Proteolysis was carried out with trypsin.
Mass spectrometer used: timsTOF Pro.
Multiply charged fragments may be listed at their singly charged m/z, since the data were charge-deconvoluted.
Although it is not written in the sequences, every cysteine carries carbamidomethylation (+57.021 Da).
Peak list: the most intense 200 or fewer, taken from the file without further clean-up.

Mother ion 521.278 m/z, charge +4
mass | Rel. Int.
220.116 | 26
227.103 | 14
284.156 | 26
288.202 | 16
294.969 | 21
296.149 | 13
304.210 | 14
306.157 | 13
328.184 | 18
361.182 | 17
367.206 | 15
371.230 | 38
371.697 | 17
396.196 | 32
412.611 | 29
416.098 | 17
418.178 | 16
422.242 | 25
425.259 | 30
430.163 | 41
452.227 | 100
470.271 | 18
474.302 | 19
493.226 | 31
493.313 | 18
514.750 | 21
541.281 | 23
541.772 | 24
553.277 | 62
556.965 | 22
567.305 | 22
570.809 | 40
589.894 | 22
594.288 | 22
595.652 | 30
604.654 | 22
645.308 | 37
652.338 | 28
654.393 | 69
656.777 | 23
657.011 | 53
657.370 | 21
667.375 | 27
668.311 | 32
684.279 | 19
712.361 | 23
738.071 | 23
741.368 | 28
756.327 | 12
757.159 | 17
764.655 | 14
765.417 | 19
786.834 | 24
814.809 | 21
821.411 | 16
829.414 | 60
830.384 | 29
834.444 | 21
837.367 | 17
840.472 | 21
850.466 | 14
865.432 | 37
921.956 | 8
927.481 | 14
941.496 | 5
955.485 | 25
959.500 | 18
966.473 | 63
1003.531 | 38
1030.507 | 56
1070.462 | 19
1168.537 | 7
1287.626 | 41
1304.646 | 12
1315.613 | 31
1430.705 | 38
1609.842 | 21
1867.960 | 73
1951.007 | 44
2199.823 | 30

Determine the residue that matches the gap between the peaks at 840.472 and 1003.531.
A gap of 163.059 fits tyrosine (Y), residue mass 163.063.

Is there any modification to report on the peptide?
None.

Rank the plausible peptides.
  LTSNHLLYHYWIAVSHK (99%)

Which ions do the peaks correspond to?
284.156 [b3-H2O], 371.230 [int IAVS], 452.227 [int SNHL], 470.271 [y4], 553.277 [b5], 570.809 [y9^2], 652.338 [y10^2], 654.393 [y6], 657.011 [y16^3], 765.417 [y12^2], 840.472 [y7], 959.500 [b16-H2O^2], 1003.531 [y8], 1867.960 [y15], 1951.007 [y16-H2O]

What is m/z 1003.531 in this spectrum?
m/z 1003.531 is labelled y8, which refers to the last 8 residues (YWIAVSHK), charge 1+.

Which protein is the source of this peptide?
Fatty acyl-CoA reductase 1 (Far1, Q922J9), residues 342 to 358.

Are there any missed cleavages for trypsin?
Zero.

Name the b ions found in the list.
b5.